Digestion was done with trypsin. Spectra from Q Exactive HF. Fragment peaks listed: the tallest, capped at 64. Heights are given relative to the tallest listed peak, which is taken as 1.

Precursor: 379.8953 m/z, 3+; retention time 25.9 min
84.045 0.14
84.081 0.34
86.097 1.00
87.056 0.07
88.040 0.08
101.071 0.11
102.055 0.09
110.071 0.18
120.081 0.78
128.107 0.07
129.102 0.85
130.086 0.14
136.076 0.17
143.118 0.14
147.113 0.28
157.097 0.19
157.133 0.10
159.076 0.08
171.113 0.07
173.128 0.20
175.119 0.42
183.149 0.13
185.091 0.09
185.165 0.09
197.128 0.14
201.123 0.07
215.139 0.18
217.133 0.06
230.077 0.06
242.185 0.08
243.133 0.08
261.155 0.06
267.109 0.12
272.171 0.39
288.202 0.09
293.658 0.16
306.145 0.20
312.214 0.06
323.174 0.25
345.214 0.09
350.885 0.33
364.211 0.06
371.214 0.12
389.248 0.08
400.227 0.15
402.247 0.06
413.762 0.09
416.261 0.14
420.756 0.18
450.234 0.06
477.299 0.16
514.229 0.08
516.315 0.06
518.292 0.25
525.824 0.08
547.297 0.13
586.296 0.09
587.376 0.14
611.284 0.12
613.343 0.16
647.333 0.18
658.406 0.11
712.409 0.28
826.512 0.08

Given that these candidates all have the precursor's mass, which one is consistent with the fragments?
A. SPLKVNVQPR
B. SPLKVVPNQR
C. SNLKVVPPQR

Option A: SPLKVNVQPR. Matched ions (b and y): 9 for A, 7 for B and 3 for C.

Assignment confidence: 99%
Fragment ions:
84.045,Q-NH3 immonium
84.081,K-NH3 immonium
86.097,L/I immonium
87.056,N immonium
101.071,Q immonium
157.097,a2
175.119,y1
185.091,b2
272.171,y2
350.885,y9 3+
400.227,y3
420.756,y7 2+
477.299,y8 2+
525.824,y9 2+
613.343,y5
712.409,y6